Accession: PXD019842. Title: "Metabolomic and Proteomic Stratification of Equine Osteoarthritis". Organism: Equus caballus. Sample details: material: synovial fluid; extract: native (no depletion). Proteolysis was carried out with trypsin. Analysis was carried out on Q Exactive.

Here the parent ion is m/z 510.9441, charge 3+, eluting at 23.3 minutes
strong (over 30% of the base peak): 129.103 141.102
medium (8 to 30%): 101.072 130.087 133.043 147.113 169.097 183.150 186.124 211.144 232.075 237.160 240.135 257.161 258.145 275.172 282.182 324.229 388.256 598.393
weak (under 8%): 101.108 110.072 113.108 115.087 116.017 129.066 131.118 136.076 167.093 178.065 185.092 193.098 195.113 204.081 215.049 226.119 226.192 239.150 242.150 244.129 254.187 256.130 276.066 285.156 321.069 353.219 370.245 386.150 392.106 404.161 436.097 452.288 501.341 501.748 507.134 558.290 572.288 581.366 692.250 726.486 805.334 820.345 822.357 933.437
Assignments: 147.113 y1, 275.172 y2, 388.256 y3, 501.341 y4, 598.393 y5, 726.486 y6, 370.245 b3, 805.334 b6, 933.437 b7, 572.288 b9++, 129.103 y1-H2O, 130.087 y1-NH3, 257.161 y2-H2O, 258.145 y2-NH3, 581.366 y5-NH3, 282.182 b2-NH3, 141.102 b2-H2O++, 353.219 b3-NH3, 324.229 PLL internal, 392.106 AC(cam)C(cam) internal, 404.161 C(cam)DK internal, 436.097 C(cam)C(cam)D internal, 452.288 PLLQ internal, 507.134 AC(cam)C(cam)D internal, 101.072 Q immonium, 101.108 K immonium, 133.043 C(cam) immonium
Possible sequences:
- (cam)-LKAC(cam)C(cam)DKPLLQK, likely, 65%
- LK(cam)AC(cam)C(cam)DKPLLQK, unlikely, 10%
- something unlisted, unlikely, 25%
Precursor neutral mass: 1529.810 Da